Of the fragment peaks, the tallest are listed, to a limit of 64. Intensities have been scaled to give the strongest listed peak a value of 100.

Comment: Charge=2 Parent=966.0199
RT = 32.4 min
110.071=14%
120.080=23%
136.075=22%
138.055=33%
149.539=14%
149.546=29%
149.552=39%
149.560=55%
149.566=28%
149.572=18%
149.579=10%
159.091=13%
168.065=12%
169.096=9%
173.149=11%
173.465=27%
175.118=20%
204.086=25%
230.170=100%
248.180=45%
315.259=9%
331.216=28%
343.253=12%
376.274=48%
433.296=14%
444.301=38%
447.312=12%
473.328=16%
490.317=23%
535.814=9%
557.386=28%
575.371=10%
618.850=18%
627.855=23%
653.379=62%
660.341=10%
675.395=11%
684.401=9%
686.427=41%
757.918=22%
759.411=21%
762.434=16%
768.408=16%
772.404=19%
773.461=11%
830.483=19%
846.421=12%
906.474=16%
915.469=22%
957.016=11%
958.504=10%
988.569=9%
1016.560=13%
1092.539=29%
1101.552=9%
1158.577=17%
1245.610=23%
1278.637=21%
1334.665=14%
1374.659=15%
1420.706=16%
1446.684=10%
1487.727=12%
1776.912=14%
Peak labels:
376.274 → y1 +K[TMT6plex]
433.296 → y2 +G
490.317 → y3 +G
653.379 → y4 +Y
768.408 → y5 +D
915.469 → y6 +F
1101.552 → y7 +W
1158.577 → y8 +G
1245.610 → y9 +S
1374.659 → y10 +E
1487.727 → y11 +I
331.216 → b1 +[TMT6plex]-T
444.301 → b2 +L
557.386 → b3 +I
686.427 → b4 +E
773.461 → b5 +S
830.483 → b6 +G
1016.560 → b7 +W
1278.637 → b9 +FD
988.569 → a7
957.016 → parent-H2O++
120.080 → immonium F
136.075 → immonium Y
159.091 → immonium W
230.170 → tag ion
Candidates, best first:
1) [TMT6plex]-TLIESGWFDYGGK[TMT6plex]: 0.99
Elemental formula: C85[13C]8H137N17[15N]2O25 | Theoretical neutral mass: 1930.0242 Da | Share of listed intensity explained: 47% | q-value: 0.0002 | Protein match: Probable dipeptidyl-aminopeptidase B (CTHT_0073090, G0SHR4) | Order not fixed by the main ion series: none

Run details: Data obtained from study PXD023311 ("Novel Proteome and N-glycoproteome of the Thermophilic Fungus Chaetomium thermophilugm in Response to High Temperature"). Sample from Thermochaetoides thermophila. The sample: strain: CGMCC 3.17990; material: mycelium; medium: CCM medium; time: 3 days growth; temperature: 30, 50 and 55 °C mixed in one TMT set; fraction: 10. Proteins were cut into peptides with trypsin. Which instrument and fragmentation? Q Exactive Plus and HCD.